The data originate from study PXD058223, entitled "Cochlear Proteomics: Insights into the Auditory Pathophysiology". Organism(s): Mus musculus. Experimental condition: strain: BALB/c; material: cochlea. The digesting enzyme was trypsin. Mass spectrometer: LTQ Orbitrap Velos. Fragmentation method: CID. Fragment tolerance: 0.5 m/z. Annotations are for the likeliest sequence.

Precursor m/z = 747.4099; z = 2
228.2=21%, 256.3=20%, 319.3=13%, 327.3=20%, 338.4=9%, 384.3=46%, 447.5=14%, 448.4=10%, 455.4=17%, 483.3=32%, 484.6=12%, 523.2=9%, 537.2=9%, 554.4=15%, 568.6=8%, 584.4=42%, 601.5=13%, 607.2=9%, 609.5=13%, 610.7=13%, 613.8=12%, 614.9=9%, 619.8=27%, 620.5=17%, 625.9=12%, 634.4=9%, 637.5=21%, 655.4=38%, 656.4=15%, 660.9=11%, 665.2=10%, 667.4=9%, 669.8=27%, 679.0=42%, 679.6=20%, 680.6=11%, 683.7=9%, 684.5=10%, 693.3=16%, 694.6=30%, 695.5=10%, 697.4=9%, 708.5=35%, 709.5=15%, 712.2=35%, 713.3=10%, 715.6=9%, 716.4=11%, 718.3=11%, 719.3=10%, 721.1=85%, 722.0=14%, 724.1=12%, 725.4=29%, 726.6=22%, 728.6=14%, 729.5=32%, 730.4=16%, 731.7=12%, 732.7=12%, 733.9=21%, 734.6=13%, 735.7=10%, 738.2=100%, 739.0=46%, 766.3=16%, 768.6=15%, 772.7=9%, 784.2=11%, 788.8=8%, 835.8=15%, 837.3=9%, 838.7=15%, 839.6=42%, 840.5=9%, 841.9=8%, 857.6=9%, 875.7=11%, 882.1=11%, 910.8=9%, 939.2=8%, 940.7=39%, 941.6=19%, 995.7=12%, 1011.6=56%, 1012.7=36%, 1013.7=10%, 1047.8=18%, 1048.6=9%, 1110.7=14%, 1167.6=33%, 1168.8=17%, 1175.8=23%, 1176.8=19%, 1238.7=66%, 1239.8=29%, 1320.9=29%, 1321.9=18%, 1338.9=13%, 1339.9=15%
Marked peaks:
ion	m/z
y2 +YH	319.3
y3 +K	447.5
y4 +H	584.4
y6 +LA	768.6
y8 +TA	940.7
y9 +A	1011.6
y10 +V	1110.7
y11 +G	1167.6
y12 +A	1238.7
b2 +[Carbamidomethyl]-VV	256.3
b3 +A	327.3
b4 +G	384.3
b5 +V	483.3
b6 +A	554.4
b12	1175.8
b13 +Y	1338.9
b8-H2O	708.5
b13-H2O	1320.9
a2	228.2
a5	455.4
b7-H2O or y5-H2O	637.5
y5 or b7	655.4
y7 or b9	839.6
parent-H2O²⁺	738.2
b8-H2O 13C	709.5
y8 13C	941.6
y9 13C	1012.7
y11 13C	1168.8
b12 13C	1176.8
y12 13C	1239.8
b13-H2O 13C	1321.9
Best hit: [Carbamidomethyl]-VVAGVATALAHKYH
Confidence: 0.60
Close rivals: other (0.40)
Neutral mass: 1492.805 Da